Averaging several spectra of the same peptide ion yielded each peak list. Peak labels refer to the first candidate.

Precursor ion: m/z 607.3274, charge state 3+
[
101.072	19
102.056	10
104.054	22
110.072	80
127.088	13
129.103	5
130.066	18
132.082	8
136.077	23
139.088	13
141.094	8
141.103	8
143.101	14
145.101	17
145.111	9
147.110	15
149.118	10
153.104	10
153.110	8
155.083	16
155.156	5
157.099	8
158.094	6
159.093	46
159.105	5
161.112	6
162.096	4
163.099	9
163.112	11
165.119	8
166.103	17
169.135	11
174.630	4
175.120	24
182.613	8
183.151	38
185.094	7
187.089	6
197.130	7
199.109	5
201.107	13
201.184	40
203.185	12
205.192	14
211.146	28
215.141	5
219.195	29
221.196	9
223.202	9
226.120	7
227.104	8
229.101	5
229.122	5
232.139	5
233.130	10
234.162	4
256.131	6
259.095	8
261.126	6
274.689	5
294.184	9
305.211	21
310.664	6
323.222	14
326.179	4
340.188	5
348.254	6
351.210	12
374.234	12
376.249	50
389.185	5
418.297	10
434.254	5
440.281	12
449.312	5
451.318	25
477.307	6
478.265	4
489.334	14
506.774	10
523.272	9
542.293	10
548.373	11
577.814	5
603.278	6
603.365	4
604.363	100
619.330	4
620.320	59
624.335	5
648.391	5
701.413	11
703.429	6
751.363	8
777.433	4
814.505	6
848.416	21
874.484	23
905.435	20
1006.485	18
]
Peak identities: 175.120 y1 | 232.139 y2 | 523.272 y4 | 620.320 y5 | 310.664 y5^2 | 751.363 y6 | 848.416 y7 | 905.435 y8 | 1006.485 y9 | 376.249 b1 | 489.334 b2 | 604.363 b3 | 701.413 b4 | 814.505 b5 | 158.094 y1-NH3 | 348.254 a1 | 256.131 internal TGP | 326.179 internal LDP | 389.185 internal PYQ | 101.072 imm Q | 104.054 imm M | 136.077 imm Y | 305.211 tag ion
Proposed peptides:
#1 [+304.2054]-ALDPLTGPMPYQGR (99%)
Modified residues: an iTRAQ 8-plex tag on the N-terminus
Chemical formula: C74[13C]7H130N21[15N]O23S
Explained intensity: 34%
Protein: Succinate--CoA ligase [ADP-forming] subunit beta (sucC, P0A836)
Organism: Escherichia coli
Residues the ladder does not order: Y11-Q12

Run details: The sample under study is from Escherichia coli. Tandem mass spectra were obtained by HCD.